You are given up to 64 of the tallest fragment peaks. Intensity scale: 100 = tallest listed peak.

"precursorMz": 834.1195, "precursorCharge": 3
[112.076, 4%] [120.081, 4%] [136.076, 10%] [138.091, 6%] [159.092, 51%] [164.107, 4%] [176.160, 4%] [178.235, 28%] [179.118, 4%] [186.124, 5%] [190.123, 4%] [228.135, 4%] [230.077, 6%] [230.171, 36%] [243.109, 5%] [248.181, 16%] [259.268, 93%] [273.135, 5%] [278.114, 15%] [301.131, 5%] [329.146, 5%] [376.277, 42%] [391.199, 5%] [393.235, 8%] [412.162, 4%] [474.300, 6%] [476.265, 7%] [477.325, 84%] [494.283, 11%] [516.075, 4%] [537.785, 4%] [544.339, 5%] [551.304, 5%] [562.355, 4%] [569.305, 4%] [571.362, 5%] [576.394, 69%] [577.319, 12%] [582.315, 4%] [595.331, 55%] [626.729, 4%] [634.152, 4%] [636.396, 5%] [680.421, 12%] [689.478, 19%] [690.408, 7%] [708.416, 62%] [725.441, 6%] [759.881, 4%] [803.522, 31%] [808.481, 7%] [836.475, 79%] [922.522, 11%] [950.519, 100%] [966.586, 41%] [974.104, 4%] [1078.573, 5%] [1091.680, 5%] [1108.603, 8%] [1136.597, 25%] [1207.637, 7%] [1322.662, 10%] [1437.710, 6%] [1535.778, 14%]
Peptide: [+229.1629]-YTTIQNWANNVYNLVTK[+229.1629]
Confidence in the match: high
Calculated monoisotopic mass: 2499.3528 Da | Explained intensity: 73% | Bonds covered: 14 of 16 | From protein: Iron-sulfur cluster assembly protein SufB (sufB, O32162) | Position in protein: 258-274 | Protein's organism: Bacillus subtilis | Neutral mass: 2499.337 Da | Order not fixed by the main ion series: N9-V11
Matched peaks:
[112.076, 4%](unknown) [120.081, 4%](unknown) [136.076, 10%](imm. Y) [138.091, 6%](unknown) [159.092, 51%](imm. W) [164.107, 4%](unknown) [176.160, 4%](unknown) [178.235, 28%](unknown) [179.118, 4%](unknown) [186.124, 5%](unknown) [190.123, 4%](unknown) [228.135, 4%](int(NL)) [230.077, 6%](unknown) [230.171, 36%](tag ion) [243.109, 5%](int(QN)) [248.181, 16%](unknown) [259.268, 93%](unknown) [273.135, 5%](int(NW-CO)) [278.114, 15%](int(YN)) [301.131, 5%](int(NW)) [329.146, 5%](unknown) [376.277, 42%](y1) [391.199, 5%](int(YNL)) [393.235, 8%](b1) [412.162, 4%](unknown) [474.300, 6%](unknown) [476.265, 7%](unknown) [477.325, 84%](y2) [494.283, 11%](b2) [516.075, 4%](unknown) [537.785, 4%](unknown) [544.339, 5%](unknown) [551.304, 5%](unknown) [562.355, 4%](unknown) [569.305, 4%](unknown) [571.362, 5%](unknown) [576.394, 69%](y3) [577.319, 12%](b3-H2O) [582.315, 4%](unknown) [595.331, 55%](b3) [626.729, 4%](unknown) [634.152, 4%](unknown) [636.396, 5%](unknown) [680.421, 12%](a4) [689.478, 19%](y4) [690.408, 7%](b4-H2O) [708.416, 62%](b4) [725.441, 6%](unknown) [759.881, 4%](unknown) [803.522, 31%](y5) [808.481, 7%](a5) [836.475, 79%](b5) [922.522, 11%](a6) [950.519, 100%](b6) [966.586, 41%](y6) [974.104, 4%](unknown) [1078.573, 5%](unknown) [1091.680, 5%](unknown) [1108.603, 8%](a7) [1136.597, 25%](b7) [1207.637, 7%](b8) [1322.662, 10%](unknown) [1437.710, 6%](unknown) [1535.778, 14%](unknown)

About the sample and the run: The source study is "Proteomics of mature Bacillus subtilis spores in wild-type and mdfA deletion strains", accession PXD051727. The sample comes from Bacillus subtilis PY79. The protein sample was treated with trypsin for digestion. Measured on Orbitrap Fusion.